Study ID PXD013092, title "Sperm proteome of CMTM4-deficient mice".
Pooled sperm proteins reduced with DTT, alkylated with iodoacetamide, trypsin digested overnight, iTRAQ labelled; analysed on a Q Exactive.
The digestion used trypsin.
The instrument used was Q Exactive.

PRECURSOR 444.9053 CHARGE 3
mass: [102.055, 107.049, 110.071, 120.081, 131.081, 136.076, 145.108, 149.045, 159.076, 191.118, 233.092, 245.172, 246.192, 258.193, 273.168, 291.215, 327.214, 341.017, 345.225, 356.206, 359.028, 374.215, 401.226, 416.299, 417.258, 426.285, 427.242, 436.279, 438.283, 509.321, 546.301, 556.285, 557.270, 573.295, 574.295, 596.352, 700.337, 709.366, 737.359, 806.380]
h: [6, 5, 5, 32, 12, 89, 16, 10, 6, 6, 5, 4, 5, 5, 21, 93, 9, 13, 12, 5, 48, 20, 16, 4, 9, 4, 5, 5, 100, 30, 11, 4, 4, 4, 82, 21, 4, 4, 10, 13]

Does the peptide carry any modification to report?
The answer is yes: an iTRAQ 4-plex tag on the N-terminus and an iTRAQ 4-plex tag on K9.

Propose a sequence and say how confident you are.
(itraq4)-QTAEYSAFK(itraq4) - 0.99

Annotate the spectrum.
- 102.055: E immonium
- 120.081: F immonium
- 131.081: int SA-CO
- 136.076: Y immonium
- 145.108: cleaved tag
- 159.076: int SA
- 245.172: a_1+
- 273.168: b_1+
- 291.215: y_1+
- 356.206: b_2-H2O+
- 374.215: b_2+
- 417.258: a_3+
- 427.242: b_3-H2O+
- 438.283: y_2+
- 509.321: y_3+
- 546.301: a_4+
- 556.285: b_4-H2O+
- 557.270: b_4-NH3+
- 574.295: b_4+
- 596.352: y_4+
- 709.366: a_5+
- 737.359: b_5+
- 806.380: b_6-H2O+

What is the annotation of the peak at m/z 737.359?
m/z 737.359, ion b_5+, the first 5 residues (QTAEY), charge 1+.

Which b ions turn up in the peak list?
b1, b2, b4 and b5.

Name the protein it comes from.
Outer dense fiber protein 2 (Odf2, A3KGV1), residues 497 to 505.